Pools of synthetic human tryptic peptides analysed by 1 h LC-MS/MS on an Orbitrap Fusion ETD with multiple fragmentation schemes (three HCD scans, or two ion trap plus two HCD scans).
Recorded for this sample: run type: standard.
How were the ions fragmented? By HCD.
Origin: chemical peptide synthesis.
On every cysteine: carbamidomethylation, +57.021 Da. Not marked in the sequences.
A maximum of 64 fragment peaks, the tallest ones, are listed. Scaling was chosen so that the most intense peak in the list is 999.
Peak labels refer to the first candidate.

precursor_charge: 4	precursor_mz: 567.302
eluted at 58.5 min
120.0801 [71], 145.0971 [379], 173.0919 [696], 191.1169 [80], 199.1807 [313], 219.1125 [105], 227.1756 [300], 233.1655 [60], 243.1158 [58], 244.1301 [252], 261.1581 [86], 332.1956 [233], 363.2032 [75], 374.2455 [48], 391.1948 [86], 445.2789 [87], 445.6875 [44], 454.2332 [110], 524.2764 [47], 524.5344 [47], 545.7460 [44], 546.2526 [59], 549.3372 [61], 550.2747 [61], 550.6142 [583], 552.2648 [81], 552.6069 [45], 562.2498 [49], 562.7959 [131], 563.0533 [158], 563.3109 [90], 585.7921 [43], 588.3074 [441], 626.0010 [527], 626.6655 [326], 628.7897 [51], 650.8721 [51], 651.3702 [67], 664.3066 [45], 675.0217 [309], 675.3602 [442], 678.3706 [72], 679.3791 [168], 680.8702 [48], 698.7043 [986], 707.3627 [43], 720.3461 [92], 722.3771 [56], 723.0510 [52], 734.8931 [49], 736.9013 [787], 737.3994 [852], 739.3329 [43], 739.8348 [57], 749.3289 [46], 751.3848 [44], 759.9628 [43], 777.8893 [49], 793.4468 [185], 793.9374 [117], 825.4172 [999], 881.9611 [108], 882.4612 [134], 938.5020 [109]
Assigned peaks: 120.0801 F immonium, 145.0971 a2, 173.0919 b2, 191.1169 int AF-CO, 199.1807 int LL-CO, 219.1125 int AF, 227.1756 int LL, 233.1655 int FL-CO, 244.1301 b3, 261.1581 int FL, 332.1956 int AFL, 363.2032 a4, 374.2455 int FLL, 391.1948 b4, 445.2789 int AFLL, 524.2764 y19(4+), 550.6142 y15(3+), 562.7959 prec-H2O(4+), 563.0533 prec-NH3(4+), 588.3074 y16(3+), 626.0010 y17(3+), 675.0217 y18(3+), 675.3602 y18(3+) M+1, 698.7043 y19(3+), 720.3461 y13(2+), 722.3771 y20(3+), 825.4172 y15(2+), 881.9611 y16(2+), 882.4612 y16(2+) M+1, 938.5020 y17(2+)
First choice: TAAFLLPILAHMMHDGITASR
ID confidence: 0.90
Modified residues: none
Molecular formula: C101H164N28O27S2
Theoretical neutral mass: 2265.1762 Da
Share of listed intensity explained: 67%
Bonds covered: 7 of 20
Precursor neutral mass: 2265.179 Da